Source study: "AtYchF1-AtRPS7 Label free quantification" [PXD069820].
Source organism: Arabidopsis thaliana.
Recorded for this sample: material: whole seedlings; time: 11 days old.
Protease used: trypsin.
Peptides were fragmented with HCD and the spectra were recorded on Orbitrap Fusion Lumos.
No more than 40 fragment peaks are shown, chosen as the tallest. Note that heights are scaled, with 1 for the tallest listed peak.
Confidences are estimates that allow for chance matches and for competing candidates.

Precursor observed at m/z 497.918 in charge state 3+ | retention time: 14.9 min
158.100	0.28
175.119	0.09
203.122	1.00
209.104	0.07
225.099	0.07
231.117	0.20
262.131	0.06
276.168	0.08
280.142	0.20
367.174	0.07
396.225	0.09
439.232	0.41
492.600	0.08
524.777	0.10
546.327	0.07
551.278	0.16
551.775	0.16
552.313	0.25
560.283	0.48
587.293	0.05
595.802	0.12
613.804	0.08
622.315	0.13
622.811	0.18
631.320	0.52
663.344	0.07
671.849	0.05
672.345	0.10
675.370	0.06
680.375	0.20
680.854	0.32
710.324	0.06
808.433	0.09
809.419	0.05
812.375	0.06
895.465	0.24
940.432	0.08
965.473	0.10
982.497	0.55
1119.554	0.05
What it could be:
1. MVAAHSSQQIYTR (confidence 99%)
Molecular formula: C63H102N20O20S
Intensity explained: 87%
Measured neutral mass: 1490.732 Da
Residues whose order the peaks leave open: none
Peak assignments: {"y1": 175.119, "a2": 203.122, "internal-AH": 209.104, "internal-HS": 225.099, "b2": 231.117, "y2": 276.168, "internal-AAH": 280.142, "internal-AAHS": 367.174, "y3": 439.232, "y9-H2O^2": 551.278, "y9-NH3^2": 551.775, "y4": 552.313, "y9^2": 560.283, "y10-NH3^2": 587.293, "y10^2": 595.802, "y11-H2O^2": 622.315, "y11-NH3^2": 622.811, "y11^2": 631.320, "y5-NH3": 663.344, "y12-H2O^2": 671.849, "y12-NH3^2": 672.345, "y5": 680.375, "y12^2": 680.854, "y6": 808.433, "b8": 812.375, "y7": 895.465, "b9": 940.432, "y8-NH3": 965.473, "y8": 982.497, "y9": 1119.554}